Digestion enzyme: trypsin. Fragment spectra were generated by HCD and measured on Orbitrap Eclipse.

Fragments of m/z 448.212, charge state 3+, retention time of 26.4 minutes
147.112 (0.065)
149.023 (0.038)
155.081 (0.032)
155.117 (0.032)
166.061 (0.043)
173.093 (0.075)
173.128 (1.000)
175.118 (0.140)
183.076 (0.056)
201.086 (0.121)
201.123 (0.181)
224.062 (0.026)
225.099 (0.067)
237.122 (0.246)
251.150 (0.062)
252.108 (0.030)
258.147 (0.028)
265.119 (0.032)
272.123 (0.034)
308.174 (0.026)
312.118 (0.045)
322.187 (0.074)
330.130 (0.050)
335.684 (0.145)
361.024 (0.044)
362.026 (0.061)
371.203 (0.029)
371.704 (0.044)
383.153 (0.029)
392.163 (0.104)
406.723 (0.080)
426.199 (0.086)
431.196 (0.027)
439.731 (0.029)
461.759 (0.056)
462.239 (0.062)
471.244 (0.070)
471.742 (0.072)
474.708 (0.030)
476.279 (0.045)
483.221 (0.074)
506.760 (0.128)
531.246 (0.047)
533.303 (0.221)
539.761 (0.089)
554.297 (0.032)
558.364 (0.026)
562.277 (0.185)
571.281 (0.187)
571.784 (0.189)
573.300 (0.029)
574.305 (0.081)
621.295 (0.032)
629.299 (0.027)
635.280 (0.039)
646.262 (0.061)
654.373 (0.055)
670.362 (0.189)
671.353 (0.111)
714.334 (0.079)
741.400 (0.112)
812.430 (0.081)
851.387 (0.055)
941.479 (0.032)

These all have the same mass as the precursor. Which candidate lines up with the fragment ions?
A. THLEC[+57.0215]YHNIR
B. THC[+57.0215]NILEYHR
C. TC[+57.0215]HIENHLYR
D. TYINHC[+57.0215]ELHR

Answer: D
Matching b and y ions: 2 for A, 2 for B, 2 for C and 10 for D.

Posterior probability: 0.99
Peak identities:
a2: 237.122
y1: 175.118
y8^2: 539.761
y6^2: 426.199
y5: 714.334
y7^2: 483.221
y6: 851.387
y8-NH3^2: 531.246
b2: 265.119
y4: 554.297
y9^2: 621.295
y7-NH3^2: 474.708
b5: 629.299